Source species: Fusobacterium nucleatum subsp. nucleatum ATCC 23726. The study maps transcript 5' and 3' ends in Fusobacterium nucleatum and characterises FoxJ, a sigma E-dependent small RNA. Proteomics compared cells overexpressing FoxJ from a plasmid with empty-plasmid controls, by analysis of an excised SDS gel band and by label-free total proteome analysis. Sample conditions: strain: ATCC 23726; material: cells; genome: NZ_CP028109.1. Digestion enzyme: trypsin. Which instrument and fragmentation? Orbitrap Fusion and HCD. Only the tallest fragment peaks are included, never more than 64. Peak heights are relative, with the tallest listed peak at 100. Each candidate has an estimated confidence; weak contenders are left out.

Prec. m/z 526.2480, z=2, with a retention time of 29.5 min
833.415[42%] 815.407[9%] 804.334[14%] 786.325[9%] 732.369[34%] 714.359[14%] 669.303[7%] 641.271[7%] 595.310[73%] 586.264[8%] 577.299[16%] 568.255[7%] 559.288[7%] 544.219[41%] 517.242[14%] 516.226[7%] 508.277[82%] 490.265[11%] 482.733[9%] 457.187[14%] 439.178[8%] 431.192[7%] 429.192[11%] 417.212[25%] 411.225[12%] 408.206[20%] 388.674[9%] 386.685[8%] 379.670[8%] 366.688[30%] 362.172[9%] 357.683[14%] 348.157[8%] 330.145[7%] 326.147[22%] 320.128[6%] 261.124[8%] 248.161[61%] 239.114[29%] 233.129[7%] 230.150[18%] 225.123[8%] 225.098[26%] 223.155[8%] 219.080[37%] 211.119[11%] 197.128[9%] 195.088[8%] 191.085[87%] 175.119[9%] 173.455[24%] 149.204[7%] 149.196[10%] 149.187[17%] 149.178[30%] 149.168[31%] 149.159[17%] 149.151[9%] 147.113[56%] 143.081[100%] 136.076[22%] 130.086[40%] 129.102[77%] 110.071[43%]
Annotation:
m/z 110.071: imm(H)
m/z 129.102: y1-H2O
m/z 130.086: y1-NH3
m/z 136.076: imm(Y)
m/z 147.113: y1
m/z 191.085: a2
m/z 211.119: int(TH-CO)
m/z 219.080: b2
m/z 225.098: int(HS)
m/z 230.150: y2-H2O
m/z 233.129: int(PY-CO)
m/z 239.114: int(TH)
m/z 248.161: y2
m/z 261.124: int(PY)
m/z 320.128: b3
m/z 326.147: int(THS)
m/z 330.145: int(SPY-H2O)
m/z 348.157: int(SPY)
m/z 357.683: y6-H2O^2
m/z 362.172: int(PYT)
m/z 366.688: y6^2
m/z 408.206: y7-H2O^2
m/z 411.225: y3
m/z 417.212: y7^2
m/z 429.192: a4
m/z 439.178: b4-H2O
m/z 457.187: b4
m/z 482.733: y8^2
m/z 490.265: y4-H2O
m/z 508.277: y4
m/z 516.226: a5
m/z 517.242: p-H2O^2
m/z 544.219: b5
m/z 577.299: y5-H2O
m/z 595.310: y5
m/z 641.271: b6
m/z 714.359: y6-H2O
m/z 732.369: y6
m/z 786.325: b7-H2O
m/z 804.334: b7
m/z 815.407: y7-H2O
m/z 833.415: y7
Putative peptide: SMTHSPYTK [99%]
Modifications: none
Formula: C45H70N12O15S
Monoisotopic mass: 1050.4804 Da
Precursor error: +1.0 ppm
Taxon: Fusobacterium nucleatum
Observed mass: 1050.481 Da
Order not shown by the fragments: none